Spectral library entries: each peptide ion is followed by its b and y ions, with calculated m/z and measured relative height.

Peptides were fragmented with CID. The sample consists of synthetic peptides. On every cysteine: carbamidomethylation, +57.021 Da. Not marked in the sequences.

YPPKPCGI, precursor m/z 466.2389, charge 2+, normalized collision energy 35
261.123=280 [b2]
336.181=130 [y6++]
384.707=380 [y7++]
400.692=70 [b7++]
446.207=40 [y4]
574.302=20 [y5]
671.354=999 [y6]
768.407=20 [y7]
800.376=20 [b7]

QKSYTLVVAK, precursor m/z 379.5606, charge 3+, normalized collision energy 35
129.084=43 [b2++]
147.113=43 [y1]
159.113=22 [y3++]
208.647=152 [y4++]
218.150=87 [y2]
265.189=174 [y5++]
304.656=152 [b5++]
315.713=87 [y6++]
317.218=652 [y3]
344.193=43 [b3]
361.198=500 [b6++]
397.245=43 [y7++]
410.732=217 [b7++]
416.287=999 [y4]
460.266=22 [b8++]
495.785=22 [b9++]
504.808=43 [y9++]
529.371=348 [y5]
608.304=87 [b5]
630.419=22 [y6]
721.388=109 [b6]

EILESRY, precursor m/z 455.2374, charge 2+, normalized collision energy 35
182.081=212 [y1]
243.134=512 [b2]
334.174=612 [y5++]
338.182=575 [y2]
356.218=50 [b3]
364.701=50 [b6++]
425.214=999 [y3]
485.261=25 [b4]
554.257=674 [y4]
667.341=312 [y5]
728.394=150 [b6]